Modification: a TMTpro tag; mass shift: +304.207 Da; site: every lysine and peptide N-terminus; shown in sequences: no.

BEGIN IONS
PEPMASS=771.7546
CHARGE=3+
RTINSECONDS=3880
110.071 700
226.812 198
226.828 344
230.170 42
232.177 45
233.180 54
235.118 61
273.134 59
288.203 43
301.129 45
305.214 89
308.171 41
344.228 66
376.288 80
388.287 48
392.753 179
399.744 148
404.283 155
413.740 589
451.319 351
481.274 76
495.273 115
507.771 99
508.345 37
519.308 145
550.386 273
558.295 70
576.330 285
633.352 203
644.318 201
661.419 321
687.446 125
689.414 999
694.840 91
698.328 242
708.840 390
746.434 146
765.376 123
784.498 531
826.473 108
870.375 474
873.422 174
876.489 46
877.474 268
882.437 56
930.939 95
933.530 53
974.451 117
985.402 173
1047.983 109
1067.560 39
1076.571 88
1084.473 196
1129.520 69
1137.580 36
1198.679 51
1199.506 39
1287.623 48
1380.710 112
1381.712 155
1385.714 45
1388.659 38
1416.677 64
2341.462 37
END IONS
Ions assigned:
- 451.319: y1 +K
- 550.386: y2 +V
- 687.446: y3 +H
- 344.228: y3 2+
- 784.498: y4 +P
- 392.753: y4 2+
- 1198.679: y8
- 404.283: b1 +V
- 633.352: b3 +ND
- 746.434: b4 +I
- 877.474: b5 +M
- 507.771: b6 2+ +H
- 558.295: b7 2+ +T
- 1287.623: b9 +GD
- 644.318: b9 2+
- 1416.677: b10 +E
- 708.840: b10 2+
- 765.376: b11 2+ +I
- 882.437: b13 2+ +PH
- 376.288: a1
- 235.118: int PH
- 110.071: imm. H
- 305.214: whole tag
Match: VNDIMHTGDEIPHVK, probability 98%
Error: -1.0 ppm | Cleavages seen: 12 of 14 | Precursor neutral mass: 2312.242 Da
Another precursor seems to contribute: VDGLHYFSDNKDVDGDQTYMR, 4+, precursor 771.63. Ions: b2 519.308, b3 576.330, b4 689.414, y5 698.328, b5 826.473, y7 870.375, y8 985.402, y9 1084.473

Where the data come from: Digested with trypsin. Acquired on Orbitrap Fusion Lumos.